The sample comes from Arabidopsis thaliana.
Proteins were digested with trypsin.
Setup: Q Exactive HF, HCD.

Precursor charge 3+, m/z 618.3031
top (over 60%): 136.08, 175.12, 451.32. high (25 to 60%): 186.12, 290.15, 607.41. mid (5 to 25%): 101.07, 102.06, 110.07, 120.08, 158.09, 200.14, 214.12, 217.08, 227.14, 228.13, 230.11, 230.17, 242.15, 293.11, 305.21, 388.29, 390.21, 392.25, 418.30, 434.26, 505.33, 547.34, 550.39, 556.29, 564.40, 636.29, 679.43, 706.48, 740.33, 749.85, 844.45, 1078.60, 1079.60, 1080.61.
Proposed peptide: (ac)-ALQNIGASNRDDAFYR, strong
Modifications: acetylation on the N-terminus
Chemical formula: C79H121N25O27
Precursor error: +0.6 ppm
Intensity explained: 32%
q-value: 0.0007
Neutral mass: 1851.887 Da
Stretches of unproven order: A1-L2, N4-I5, G6-D12, A13-Y15
Peak annotations:
mz,ion
101.07,immonium Q
120.08,immonium F
136.08,immonium Y
158.09,y1-NH3
175.12,y1
227.14,b2
242.15,internal IGA
556.29,y4
636.29,y11^2
749.85,y13^2